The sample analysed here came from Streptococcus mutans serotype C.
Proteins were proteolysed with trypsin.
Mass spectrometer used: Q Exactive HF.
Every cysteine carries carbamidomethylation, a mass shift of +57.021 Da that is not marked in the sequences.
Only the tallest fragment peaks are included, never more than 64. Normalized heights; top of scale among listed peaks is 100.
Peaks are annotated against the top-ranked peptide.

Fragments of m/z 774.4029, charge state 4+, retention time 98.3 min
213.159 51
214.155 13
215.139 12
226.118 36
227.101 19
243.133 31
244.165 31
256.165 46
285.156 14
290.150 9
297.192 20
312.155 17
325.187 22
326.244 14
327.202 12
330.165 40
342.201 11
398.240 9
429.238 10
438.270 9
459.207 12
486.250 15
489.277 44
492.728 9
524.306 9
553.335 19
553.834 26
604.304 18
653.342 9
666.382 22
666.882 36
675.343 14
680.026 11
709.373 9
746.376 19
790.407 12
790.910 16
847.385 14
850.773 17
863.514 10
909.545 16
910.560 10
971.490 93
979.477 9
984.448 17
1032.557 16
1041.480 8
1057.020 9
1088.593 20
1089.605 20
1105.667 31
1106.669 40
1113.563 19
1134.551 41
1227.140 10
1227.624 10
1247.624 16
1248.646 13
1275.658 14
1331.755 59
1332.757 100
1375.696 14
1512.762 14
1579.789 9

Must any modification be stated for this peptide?
Yes. Mods: deamidation on N25.

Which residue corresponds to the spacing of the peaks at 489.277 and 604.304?
Taking the difference yields 115.027, in agreement with asparagine (N) with deamidation, residue mass 115.027.

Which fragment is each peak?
[(971.490, "y10"), (256.165, "b3"), (489.277, "y5"), (1134.551, "y11"), (226.118, "internal PGA"), (325.187, "internal PGAV"), (1113.563, "y20(2+)"), (746.376, "y8"), (604.304, "y6"), (850.773, "y24(3+)"), (1247.624, "y12"), (486.250, "y10(2+)"), (1375.696, "y13"), (1275.658, "y24(2+)"), (1512.762, "y14"), (675.343, "y7"), (327.202, "b4"), (342.201, "internal VLE"), (1227.140, "y23(2+)"), (1057.020, "y19(2+)"), (398.240, "b5"), (438.270, "internal PGAVL"), (290.150, "internal AAF")]

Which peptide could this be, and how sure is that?
AAIAAFPGAVLEDDIKHQIYPQAAN(+0.98)AVGSR
Conf.: 99%

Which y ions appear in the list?
y5, y6, y7, y8, y10, y11, y12, y13, y14, y19, y20, y23 and y24.

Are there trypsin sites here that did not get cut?
The number of missed sites is 1: after K16.

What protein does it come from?
Aspartate-semialdehyde dehydrogenase (asd, P10539), residues 271 to 300.

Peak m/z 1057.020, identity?
The ion observed at m/z 1057.020 is y19(2+). It represents the last 19 residues (EDDIKHQIYPQAANAVGSR), charge 2+.